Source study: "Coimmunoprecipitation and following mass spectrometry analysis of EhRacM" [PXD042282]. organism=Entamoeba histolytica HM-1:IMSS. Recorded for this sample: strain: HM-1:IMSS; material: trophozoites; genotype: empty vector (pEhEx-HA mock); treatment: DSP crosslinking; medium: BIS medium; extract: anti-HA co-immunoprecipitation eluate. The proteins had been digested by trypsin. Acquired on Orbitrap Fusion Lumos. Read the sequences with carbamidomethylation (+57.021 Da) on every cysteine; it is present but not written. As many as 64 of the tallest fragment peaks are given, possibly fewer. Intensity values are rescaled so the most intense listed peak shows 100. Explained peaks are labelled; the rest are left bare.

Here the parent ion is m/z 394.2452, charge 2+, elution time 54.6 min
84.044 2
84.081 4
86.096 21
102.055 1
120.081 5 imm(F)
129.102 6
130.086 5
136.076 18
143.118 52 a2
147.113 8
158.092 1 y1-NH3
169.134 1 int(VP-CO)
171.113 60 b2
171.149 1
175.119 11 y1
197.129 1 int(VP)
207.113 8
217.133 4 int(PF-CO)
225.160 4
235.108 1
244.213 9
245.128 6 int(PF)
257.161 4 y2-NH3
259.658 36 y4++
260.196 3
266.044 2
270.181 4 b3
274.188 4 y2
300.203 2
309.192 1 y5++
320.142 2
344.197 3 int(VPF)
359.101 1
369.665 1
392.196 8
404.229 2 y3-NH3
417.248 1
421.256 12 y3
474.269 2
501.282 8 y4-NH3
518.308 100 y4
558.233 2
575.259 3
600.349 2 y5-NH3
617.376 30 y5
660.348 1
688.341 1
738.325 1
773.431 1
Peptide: AVVPFVR - 99%
Elemental formula: C38H62N10O8
Precursor mass error: +0.8 ppm
Intensity explained: 74%
Cleavages seen: 5 of 6
Observed mass: 786.476 Da
Order taken from the database: A1-V2